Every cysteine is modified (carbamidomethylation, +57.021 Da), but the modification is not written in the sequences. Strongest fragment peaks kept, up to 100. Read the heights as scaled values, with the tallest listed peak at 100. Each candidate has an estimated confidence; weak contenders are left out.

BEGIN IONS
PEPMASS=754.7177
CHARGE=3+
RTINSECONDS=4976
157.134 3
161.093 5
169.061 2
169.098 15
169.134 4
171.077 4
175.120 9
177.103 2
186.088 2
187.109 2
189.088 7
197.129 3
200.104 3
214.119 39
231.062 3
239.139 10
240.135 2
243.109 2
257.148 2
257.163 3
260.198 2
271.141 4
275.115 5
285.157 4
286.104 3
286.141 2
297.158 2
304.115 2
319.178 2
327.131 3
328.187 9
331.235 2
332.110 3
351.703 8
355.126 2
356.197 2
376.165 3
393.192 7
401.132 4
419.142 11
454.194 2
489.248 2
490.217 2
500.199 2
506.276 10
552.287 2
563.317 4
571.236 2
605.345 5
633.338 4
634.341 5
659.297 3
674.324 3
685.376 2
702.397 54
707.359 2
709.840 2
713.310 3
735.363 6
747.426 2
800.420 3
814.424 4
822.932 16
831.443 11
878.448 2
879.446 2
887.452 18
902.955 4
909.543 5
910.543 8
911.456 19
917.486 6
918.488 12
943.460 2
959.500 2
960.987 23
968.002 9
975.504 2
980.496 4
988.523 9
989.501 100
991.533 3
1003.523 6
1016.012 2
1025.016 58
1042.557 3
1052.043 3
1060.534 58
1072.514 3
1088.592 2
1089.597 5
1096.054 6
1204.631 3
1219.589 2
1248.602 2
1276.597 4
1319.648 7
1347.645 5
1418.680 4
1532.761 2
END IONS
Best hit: unknown
Observed mass: 2261.131 Da

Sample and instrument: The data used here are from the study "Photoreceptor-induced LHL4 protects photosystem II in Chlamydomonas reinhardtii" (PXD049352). Material from Chlamydomonas reinhardtii was analysed. The proteins had been digested by trypsin. Instrument = Orbitrap Exploris 480.